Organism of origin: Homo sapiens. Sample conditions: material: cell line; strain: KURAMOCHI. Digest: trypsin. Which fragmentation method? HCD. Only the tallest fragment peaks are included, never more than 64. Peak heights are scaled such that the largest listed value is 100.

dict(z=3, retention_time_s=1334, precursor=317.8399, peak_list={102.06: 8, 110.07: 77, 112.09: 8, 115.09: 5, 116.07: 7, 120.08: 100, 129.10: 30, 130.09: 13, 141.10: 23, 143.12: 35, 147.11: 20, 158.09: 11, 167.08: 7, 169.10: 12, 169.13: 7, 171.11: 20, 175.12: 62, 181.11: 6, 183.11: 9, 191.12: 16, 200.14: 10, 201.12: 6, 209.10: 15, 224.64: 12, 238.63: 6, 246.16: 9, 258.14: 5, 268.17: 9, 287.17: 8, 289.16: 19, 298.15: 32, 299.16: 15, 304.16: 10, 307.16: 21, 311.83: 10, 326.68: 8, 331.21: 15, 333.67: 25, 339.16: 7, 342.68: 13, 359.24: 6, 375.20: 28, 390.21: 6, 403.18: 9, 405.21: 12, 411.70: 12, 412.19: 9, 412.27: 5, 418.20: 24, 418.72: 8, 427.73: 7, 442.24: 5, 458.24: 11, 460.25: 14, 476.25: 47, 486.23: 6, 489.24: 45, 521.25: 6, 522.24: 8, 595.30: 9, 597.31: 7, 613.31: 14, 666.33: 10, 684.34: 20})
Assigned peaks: 175.12 y1 +R | 304.16 y2 +E | 375.20 y3 +A | 476.25 y4 +T | 613.31 y5 +H | 307.16 y5^2 | 684.34 y6 +A | 342.68 y6^2 | 427.73 y8^2 +AV | 169.10 b2 +PA | 268.17 b3 +V | 238.63 b5^2 +AH | 289.16 b6^2 +T | 158.09 y1-NH3 | 458.24 y4-H2O | 595.30 y5-H2O | 298.15 y5-H2O^2 | 666.33 y6-H2O | 333.67 y6-H2O^2 | 418.72 y8-H2O^2 | 141.10 a2 | 311.83 precursor-H2O^3 | 143.12 int. AV-CO | 171.11 int. AV | 181.11 int. AH-CO | 209.10 int. AH | 102.06 imm E | 110.07 imm H | 112.09 imm R-NH3
Rank 1: PAVAHTAER, 0.99
Mods: none
Chemical formula: C40H66N14O13
Calculated monoisotopic mass: 950.4934 Da
Precursor mass error: +4.7 ppm
Explained intensity: 54%
Bonds covered: 8 of 8
Protein match: Stonin-2 (STON2, Q8WXE9)
Location: 516-524
Protein's organism: Homo sapiens
Stretches of unproven order: none